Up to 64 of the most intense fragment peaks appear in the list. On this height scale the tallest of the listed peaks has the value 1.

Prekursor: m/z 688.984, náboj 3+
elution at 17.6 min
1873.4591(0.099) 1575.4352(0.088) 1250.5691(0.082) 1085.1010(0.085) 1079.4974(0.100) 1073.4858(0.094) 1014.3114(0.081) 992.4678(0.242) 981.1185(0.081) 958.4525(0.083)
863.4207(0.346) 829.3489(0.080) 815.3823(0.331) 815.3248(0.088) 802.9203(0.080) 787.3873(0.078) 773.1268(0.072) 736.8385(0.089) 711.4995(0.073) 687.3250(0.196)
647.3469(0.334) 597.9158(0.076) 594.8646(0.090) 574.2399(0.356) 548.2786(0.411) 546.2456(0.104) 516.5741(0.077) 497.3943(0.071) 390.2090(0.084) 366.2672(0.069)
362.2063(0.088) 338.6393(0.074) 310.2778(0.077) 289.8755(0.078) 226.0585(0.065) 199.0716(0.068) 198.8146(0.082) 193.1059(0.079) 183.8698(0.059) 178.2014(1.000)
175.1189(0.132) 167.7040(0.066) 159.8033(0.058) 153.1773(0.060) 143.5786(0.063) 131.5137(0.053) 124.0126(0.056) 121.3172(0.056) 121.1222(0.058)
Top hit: RC[Carbamidomethyl]QEIQNGSESEVSASQR
Confidence: 99%
Chemical formula: C79H133N29O34S | Calculated mass: 2063.9290 Da | Matched intensity: 46% | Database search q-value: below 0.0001 | Species: Mus musculus | Order taken from the database: R1-E4, N7-G8, S11-E12, S14-A15, S16-Q17
What each peak is:
- y(2)-17^2+, 143.5786
- y(1), 175.1189
- y(3), 390.2090
- a(4), 546.2456
- y(5), 548.2786
- b(4), 574.2399
- y(6), 647.3469
- b(5), 687.3250
- a(6), 787.3873
- b(6), 815.3823
- y(8), 863.4207
- y(9), 992.4678
- b(9), 1073.4858
- y(10), 1079.4974
- y(12), 1250.5691

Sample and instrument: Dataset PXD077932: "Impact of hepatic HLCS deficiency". Derived from Mus musculus. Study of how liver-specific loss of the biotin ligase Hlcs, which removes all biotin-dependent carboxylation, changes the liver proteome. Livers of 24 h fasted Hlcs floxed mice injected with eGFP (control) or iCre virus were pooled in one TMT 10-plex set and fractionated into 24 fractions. Experimental condition: run type: fraction series; material: liver; genotype: Hlcs floxed; time: 24 h fasted; tmt mix: eGFP-injected control and iCre-injected Hlcs liver knockout; fraction: 14. The protein sample was treated with trypsin for digestion. Spectra were recorded on Orbitrap Fusion Lumos using HCD fragmentation.